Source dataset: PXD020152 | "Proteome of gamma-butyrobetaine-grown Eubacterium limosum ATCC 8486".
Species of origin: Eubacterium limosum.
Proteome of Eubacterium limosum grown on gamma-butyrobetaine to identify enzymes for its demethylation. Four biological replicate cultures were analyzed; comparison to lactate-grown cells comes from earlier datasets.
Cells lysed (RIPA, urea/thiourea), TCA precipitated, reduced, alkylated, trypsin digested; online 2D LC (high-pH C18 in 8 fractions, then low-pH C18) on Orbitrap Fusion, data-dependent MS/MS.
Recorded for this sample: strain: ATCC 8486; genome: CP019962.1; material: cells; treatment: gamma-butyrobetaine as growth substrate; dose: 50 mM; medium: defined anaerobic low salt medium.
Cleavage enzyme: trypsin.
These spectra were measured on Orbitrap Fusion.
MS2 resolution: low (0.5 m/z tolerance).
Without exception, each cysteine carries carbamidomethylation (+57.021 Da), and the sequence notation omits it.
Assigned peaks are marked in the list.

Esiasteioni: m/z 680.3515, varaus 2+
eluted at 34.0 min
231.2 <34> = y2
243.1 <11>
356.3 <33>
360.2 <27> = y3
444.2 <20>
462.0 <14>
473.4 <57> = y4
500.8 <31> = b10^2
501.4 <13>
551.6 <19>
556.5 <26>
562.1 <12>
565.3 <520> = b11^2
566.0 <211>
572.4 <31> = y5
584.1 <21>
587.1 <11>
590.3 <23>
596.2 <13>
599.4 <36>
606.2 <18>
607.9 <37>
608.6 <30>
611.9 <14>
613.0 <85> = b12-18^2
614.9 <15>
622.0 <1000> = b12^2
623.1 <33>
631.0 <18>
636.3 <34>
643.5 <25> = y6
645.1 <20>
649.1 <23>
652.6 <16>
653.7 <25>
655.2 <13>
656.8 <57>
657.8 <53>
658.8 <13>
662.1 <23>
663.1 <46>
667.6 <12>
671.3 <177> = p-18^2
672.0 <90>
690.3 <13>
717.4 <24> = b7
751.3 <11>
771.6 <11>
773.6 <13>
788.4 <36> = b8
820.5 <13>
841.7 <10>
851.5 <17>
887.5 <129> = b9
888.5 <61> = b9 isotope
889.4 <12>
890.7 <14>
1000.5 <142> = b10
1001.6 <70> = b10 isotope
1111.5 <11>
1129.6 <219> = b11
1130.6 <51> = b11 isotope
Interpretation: RGDGAEMAVIELV (confidence 0.99)
PTMs: none
Theoretical neutral mass: 1358.6864 Da
Precursor mass error: +1.5 ppm
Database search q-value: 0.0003
Protein: Large ribosomal subunit protein bL17 (rplQ, A0AAC9QT67)
Species: Eubacterium limosum
Neutral mass: 1358.688 Da